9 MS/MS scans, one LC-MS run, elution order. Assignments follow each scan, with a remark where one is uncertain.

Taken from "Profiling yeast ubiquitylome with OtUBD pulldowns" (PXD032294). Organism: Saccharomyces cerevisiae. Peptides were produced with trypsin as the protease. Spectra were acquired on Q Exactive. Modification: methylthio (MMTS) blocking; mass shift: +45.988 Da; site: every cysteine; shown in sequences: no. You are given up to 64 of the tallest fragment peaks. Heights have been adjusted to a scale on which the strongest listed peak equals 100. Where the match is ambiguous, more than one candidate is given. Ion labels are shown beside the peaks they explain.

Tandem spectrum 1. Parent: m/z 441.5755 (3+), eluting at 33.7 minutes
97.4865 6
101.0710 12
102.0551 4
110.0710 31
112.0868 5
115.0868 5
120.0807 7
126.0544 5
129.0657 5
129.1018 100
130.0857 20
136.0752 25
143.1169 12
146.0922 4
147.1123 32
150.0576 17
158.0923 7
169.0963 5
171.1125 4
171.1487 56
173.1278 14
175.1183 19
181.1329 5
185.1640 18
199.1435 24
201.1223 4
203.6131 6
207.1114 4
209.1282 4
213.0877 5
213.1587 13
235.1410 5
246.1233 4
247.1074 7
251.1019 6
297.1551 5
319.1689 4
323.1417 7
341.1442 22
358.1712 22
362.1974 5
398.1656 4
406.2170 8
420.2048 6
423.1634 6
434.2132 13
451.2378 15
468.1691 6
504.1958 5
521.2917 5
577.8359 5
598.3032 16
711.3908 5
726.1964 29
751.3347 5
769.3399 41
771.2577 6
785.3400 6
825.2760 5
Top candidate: unidentified

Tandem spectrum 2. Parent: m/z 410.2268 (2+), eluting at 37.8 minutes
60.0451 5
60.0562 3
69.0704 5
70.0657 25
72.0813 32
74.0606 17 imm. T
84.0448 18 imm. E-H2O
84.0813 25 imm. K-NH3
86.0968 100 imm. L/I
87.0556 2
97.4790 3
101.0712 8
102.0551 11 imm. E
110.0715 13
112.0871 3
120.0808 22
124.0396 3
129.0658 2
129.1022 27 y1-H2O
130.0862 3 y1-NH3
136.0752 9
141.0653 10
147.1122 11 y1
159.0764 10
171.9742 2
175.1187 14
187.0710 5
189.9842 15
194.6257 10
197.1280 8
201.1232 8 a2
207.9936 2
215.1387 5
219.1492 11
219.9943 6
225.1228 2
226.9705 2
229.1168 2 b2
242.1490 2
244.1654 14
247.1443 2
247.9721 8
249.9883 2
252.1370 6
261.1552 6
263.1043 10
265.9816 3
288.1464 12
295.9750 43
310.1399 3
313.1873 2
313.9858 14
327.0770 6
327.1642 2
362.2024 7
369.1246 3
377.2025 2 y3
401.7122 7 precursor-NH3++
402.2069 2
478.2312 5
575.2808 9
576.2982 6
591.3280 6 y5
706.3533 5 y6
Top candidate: IDTLTEK
Match confidence: very weak

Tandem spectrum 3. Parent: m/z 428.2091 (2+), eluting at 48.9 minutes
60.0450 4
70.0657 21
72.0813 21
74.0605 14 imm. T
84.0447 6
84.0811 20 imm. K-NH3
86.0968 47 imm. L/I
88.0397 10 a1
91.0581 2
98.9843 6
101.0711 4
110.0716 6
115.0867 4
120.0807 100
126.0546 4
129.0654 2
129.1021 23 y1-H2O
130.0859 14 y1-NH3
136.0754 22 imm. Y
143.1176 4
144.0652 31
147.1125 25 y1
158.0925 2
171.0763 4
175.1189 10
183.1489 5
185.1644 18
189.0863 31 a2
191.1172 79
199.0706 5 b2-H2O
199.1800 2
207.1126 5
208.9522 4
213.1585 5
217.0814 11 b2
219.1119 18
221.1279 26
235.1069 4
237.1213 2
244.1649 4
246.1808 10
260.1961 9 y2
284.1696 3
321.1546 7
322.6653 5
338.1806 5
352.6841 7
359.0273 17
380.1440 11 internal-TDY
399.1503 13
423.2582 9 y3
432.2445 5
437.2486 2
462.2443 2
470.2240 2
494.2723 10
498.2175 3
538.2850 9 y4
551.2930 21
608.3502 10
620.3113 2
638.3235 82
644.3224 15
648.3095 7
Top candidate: DTTDYLK
Match confidence: strong
Chemical formula: C37H58N8O15
Explained intensity: 29%
Bond coverage: 5 of 6
Likely also present: AFSGGVYR/2 at m/z 428.72, with y1 175.1189, b2 219.1119, y2 338.1806, y3 437.2486, y4 494.2723, y5 551.2930, y6 638.3235

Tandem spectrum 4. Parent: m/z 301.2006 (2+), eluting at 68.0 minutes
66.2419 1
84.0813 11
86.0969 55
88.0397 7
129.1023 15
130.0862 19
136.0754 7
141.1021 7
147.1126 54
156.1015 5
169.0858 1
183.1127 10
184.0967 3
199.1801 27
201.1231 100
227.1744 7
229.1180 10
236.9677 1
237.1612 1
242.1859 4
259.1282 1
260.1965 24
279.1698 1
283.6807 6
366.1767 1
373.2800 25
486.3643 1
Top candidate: unidentified

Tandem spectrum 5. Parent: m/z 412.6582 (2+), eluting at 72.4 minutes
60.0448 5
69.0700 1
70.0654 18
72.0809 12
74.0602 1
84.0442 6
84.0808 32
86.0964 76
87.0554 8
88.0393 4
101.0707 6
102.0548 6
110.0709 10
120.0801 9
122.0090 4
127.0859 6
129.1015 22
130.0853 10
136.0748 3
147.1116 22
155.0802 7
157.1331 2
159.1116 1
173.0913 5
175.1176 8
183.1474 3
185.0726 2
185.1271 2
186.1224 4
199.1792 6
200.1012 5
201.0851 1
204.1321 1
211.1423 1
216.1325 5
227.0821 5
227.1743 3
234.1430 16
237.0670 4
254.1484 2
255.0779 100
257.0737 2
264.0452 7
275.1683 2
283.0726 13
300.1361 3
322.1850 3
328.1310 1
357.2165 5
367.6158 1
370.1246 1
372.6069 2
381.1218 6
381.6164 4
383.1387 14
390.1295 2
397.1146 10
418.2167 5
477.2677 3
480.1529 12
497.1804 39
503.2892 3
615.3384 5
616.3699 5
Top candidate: no peptide assigned

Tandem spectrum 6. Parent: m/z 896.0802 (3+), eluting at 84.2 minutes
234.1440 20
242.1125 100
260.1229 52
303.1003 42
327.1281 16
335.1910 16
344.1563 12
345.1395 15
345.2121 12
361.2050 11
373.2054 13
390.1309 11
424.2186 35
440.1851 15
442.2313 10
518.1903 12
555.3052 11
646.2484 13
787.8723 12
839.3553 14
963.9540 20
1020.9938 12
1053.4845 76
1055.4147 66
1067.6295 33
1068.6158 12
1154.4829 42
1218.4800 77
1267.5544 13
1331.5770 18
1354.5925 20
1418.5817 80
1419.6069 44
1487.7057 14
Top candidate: unidentified

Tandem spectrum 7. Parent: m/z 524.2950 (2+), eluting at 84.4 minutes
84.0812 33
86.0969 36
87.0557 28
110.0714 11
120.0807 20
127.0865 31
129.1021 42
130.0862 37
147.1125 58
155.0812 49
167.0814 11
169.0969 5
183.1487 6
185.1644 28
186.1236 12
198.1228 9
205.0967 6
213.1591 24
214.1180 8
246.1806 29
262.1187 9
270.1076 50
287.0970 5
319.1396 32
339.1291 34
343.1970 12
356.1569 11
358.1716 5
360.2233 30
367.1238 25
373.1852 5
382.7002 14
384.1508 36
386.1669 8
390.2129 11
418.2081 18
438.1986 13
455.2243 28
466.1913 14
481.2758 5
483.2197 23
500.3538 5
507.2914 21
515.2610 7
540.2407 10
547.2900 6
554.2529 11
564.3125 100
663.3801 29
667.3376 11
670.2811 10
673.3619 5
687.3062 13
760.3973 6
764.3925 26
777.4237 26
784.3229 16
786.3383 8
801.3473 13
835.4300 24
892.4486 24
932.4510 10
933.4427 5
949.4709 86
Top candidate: no peptide assigned

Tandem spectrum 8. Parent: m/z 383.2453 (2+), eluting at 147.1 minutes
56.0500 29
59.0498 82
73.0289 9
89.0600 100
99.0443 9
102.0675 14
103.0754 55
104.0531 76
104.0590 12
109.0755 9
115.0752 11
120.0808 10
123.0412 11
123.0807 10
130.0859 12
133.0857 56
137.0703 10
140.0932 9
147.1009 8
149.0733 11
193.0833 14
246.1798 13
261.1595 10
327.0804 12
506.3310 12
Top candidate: no peptide assigned

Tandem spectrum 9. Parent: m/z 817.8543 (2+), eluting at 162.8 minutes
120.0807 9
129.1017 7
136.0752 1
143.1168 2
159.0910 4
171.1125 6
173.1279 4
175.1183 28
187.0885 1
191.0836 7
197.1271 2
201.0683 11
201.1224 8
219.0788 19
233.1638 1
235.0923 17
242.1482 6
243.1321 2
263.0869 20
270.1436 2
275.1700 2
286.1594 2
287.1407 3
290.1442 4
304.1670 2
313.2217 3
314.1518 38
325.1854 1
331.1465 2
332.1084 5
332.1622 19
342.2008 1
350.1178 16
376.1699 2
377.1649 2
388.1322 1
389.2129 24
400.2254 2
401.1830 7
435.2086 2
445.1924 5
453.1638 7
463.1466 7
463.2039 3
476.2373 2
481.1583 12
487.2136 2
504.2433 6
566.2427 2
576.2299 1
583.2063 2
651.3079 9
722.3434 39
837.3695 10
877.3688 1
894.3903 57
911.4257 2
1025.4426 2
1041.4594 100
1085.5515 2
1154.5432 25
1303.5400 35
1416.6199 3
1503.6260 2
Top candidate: no reliable match